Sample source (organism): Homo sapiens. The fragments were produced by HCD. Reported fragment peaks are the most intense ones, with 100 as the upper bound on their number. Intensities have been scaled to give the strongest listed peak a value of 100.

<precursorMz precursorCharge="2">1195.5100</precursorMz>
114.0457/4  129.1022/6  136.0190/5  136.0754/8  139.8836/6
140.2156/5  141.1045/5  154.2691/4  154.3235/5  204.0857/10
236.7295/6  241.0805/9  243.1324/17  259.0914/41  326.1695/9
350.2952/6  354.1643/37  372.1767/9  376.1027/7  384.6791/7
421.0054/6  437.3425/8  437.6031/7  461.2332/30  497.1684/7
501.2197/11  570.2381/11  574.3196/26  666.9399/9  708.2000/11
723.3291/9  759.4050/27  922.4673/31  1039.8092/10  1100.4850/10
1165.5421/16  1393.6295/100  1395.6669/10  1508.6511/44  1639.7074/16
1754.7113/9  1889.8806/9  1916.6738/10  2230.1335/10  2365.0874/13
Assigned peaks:
129.1022	y1-H2O
136.0754	immonium Y
241.0805	b2-H2O
243.1324	int. EL
259.0914	b2
354.1643	b3-H2O
372.1767	b3
461.2332	y4
497.1684	int. SYMD
501.2197	b4
570.2381	b5-H2O
574.3196	y5
759.4050	y7
922.4673	y8
1165.5421	y10
1393.6295	y12
1508.6511	y13
1639.7074	y14
What it could be:
1) EELESYMDPMNEYNALNEAK (prob. 0.99)
Modified residues: none
Monoisotopic mass: 2389.0090 Da
Bonds covered: 11 of 19
Protein match: 45 kDa calcium-binding protein (SDF4, Q9BRK5)
Protein positions: 301-320
Measured neutral mass: 2389.005 Da
Order taken from the database: S5-Y6, P9-M10, N11-E12, N14-A15, N17-K20